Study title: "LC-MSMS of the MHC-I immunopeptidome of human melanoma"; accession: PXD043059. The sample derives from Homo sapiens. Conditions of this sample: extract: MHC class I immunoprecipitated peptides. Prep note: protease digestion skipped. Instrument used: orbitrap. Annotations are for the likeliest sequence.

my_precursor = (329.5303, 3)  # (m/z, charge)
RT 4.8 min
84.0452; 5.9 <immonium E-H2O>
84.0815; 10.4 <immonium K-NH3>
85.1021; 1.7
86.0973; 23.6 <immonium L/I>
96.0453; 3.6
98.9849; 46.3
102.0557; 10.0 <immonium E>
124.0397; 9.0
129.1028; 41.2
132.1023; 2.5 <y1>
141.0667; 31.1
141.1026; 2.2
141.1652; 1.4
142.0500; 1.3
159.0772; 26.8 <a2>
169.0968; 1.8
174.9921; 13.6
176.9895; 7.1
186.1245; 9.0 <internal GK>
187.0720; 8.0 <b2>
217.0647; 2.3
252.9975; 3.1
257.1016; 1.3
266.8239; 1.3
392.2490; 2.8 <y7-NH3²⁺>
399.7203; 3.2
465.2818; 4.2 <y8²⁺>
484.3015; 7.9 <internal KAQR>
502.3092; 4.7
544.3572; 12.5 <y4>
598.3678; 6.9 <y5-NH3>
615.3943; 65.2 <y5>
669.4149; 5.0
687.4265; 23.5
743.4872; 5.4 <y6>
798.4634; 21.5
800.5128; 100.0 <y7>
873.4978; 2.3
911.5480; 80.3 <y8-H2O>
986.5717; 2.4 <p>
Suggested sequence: GEGKAQRKI
Estimated confidence: 99%
Mods: none
Chemical formula: C41H75N15O13
Explained intensity: 63%
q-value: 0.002
Protein's organism: Homo sapiens
Observed mass: 985.569 Da
Stretches of unproven order: Q6-K8